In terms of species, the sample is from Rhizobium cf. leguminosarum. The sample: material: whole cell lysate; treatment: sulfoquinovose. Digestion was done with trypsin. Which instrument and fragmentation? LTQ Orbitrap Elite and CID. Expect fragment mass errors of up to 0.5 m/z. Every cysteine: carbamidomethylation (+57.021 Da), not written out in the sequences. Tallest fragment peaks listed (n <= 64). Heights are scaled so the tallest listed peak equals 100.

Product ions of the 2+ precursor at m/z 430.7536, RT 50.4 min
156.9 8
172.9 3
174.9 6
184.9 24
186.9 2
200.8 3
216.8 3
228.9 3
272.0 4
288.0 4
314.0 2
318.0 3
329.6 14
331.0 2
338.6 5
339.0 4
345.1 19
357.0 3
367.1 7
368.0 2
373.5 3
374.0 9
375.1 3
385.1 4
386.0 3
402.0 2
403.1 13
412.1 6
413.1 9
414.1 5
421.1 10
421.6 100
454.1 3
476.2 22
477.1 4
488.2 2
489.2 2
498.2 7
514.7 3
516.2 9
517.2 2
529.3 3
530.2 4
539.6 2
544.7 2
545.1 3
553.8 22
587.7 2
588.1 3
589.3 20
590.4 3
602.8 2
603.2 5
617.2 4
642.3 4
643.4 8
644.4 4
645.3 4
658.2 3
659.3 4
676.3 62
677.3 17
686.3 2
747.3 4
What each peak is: 174.9 (y1), 288.0 (y2), 345.1 (y3), 476.2 (y4), 589.3 (y5), 676.3 (y6), 747.3 (y7), 374.0 (y7++), 184.9 (b2), 272.0 (b3), 385.1 (b4), 516.2 (b5), 686.3 (b7), 659.3 (y6-NH3), 329.6 (y6-H2O++), 367.1 (b4-H2O), 498.2 (b5-H2O), 421.6 (prec-H2O++), 368.0 (b4-H2O M+1), 477.1 (y4 M+1), 517.2 (b5 M+1), 590.4 (y5 M+1), 677.3 (y6 M+1)
Top hit: LASLMGIR
Match confidence: 0.99
Neutral mass: 859.493 Da; Order not shown by the fragments: none